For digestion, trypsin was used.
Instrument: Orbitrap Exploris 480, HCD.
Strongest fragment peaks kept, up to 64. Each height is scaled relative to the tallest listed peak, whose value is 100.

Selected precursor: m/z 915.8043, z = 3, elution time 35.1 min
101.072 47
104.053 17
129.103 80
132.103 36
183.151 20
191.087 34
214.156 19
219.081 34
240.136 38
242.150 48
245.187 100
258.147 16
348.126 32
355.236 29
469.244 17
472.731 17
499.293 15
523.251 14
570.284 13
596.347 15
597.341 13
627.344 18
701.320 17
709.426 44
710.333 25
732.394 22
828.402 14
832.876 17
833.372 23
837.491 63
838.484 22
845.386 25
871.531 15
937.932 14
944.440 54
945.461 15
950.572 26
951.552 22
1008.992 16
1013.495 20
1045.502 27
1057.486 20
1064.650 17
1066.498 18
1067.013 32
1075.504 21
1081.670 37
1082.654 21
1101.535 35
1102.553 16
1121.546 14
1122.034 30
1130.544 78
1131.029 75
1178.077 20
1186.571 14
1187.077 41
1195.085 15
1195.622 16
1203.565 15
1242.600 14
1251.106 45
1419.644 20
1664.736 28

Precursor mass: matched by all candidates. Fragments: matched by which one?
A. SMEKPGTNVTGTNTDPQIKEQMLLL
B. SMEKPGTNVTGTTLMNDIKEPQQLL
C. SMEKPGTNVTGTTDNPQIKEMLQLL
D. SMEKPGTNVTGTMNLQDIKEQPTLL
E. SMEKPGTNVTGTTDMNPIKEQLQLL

E (SMEKPGTNVTGTTDMNPIKEQLQLL).

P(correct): 99%
Peaks accounted for: 245.187 (y2) | 1130.544 (b21++) | 944.440 (b9) | 242.150 (int QL) | 101.072 (immonium Q) | 1251.106 (b23++) | 709.426 (int PIKEQL) | 1187.077 (b22++) | 240.136 (int EK-H2O) | 1081.670 (y9) | 132.103 (y1) | 191.087 (a2) | 219.081 (b2) | 348.126 (b3) | 1122.034 (b21-NH3++) | 355.236 (y3-H2O) | 1664.736 (b16) | 1045.502 (b10) | 710.333 (b14++) | 845.386 (b8) | 833.372 (b16++ iso1) | 1419.644 (b14) | 1057.486 (b20-H2O++) | 1178.077 (b22-H2O++) | 214.156 (int QL-CO) | 1066.498 (b20++) | 104.053 (immonium M) | 472.731 (b9++) | 469.244 (int PGTNV) | 701.320 (b14-H2O++) | 832.876 (b16++) | 1064.650 (y9-NH3) | 258.147 (int EK) | 871.531 (y7) | 1203.565 (b12) | 596.347 (int PIKEQ) | 499.293 (int IKEQ) | 1242.600 (b23-NH3++) | 523.251 (b10++) | 1121.546 (b21-H2O++) | 937.932 (b18++)